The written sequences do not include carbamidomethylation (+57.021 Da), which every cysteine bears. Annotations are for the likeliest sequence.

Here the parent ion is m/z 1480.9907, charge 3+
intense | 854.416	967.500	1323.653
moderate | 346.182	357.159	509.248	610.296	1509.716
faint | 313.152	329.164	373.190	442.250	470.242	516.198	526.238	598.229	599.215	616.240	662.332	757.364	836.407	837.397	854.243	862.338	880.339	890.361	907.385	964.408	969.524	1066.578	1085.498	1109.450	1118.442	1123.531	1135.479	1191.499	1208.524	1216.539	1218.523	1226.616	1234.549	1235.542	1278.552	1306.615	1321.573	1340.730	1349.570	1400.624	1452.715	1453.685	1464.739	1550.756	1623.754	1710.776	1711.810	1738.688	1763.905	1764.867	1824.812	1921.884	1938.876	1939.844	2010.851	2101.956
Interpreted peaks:
346.182  y3 +NGR
509.248  y4 +Y
610.296  y5 +T
757.364  y6 +F
854.416  y7 +P
967.500  y8 +L
1066.578  y9 +V
1226.616  y10 +C
1323.653  y11 +P
662.332  y11++
1452.715  y12 +E
1509.716  y13 +G
1623.754  y14 +N
1710.776  y15 +S
1824.812  y16 +N
1938.876  y18 +GG
2101.956  y19 +Y
1216.539  y22++ +TQT
373.190  b3 +QML
907.385  b7
964.408  b8 +G
1135.479  b10 +NG
1234.549  b11 +V
1321.573  b12 +S
1738.688  b15 +CQE
836.407  y7-H2O
837.397  y7-NH3
1306.615  y11-NH3
1921.884  y18-NH3
516.198  b4-NH3
890.361  b7-NH3
1118.442  b10-NH3
357.159  int(PCV)
470.242  int(PCVL)
1235.542  b11 iso1
Proposed sequence: QMLCTCLGNGVSCQETAVTQTYGGNSNGEPCVLPFTYNGR - 0.99
Modified residues: only the fixed ones
Molecular formula: C183H286N54O65S5
Calculated monoisotopic mass: 4439.9338 Da
Mass error: +3.7 ppm
Intensity explained: 83%
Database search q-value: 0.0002
Order not shown by the fragments: Q1-L3, C4-L7, N9-G10, C13-E15, T16-V18, T19-T21, N38-R40

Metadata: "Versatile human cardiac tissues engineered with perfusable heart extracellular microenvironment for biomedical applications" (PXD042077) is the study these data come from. Sample species: Sus scrofa domesticus. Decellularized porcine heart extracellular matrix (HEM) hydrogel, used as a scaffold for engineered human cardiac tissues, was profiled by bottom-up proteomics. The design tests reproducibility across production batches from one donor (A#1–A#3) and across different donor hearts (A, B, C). Experimental condition: material: decellularized heart extracellular matrix hydrogel. Proteins were subjected to digestion with trypsin. Recorded with HCD fragmentation (instrument: Q Exactive HF).